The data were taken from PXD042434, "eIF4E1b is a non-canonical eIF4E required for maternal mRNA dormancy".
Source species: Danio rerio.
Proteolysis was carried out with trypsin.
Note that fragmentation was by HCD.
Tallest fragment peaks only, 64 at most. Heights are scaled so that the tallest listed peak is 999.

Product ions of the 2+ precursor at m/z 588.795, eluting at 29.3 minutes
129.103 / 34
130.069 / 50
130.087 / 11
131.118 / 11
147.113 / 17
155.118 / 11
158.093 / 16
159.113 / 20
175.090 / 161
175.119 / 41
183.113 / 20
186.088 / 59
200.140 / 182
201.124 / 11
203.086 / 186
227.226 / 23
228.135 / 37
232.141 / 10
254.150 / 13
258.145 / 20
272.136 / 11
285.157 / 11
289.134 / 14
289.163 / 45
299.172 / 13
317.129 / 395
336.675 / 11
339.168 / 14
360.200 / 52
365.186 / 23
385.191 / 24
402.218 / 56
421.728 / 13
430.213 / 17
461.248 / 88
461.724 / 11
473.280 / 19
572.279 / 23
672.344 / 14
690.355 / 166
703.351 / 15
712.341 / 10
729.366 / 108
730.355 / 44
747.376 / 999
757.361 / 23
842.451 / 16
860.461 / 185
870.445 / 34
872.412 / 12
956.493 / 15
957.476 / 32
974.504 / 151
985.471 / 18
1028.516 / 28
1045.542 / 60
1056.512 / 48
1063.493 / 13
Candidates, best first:
- MANIGTQTAGGR: confident, 99%
Modified residues: none | Elemental formula: C46H81N17O17S | Monoisotopic mass: 1175.5717 Da | Intensity explained: 87% | Bonds covered: 10 of 11 | Protein's organism: Danio rerio | Neutral mass: 1175.575 Da | Stretches of unproven order: T6-Q7
Peak annotations:
158.093 y1-NH3
175.090 a2
175.119 y1
186.088 internal-AN
200.140 internal-NI-CO
203.086 b2
228.135 internal-NI
232.141 y2
272.136 y3-NH3
285.157 internal-NIG
289.134 a3
289.163 y3
299.172 internal-ANI
317.129 b3
336.675 y7-H2O++
360.200 y4
365.186 y8-H2O++
402.218 a4
421.728 y9-H2O++
430.213 b4
461.248 y5
572.279 y6-NH3
672.344 y7-H2O
690.355 y7
729.366 y8-H2O
730.355 y8-NH3
747.376 y8
842.451 y9-H2O
860.461 y9
956.493 y10-H2O
957.476 y10-NH3
974.504 y10
1028.516 y11-NH3
1045.542 y11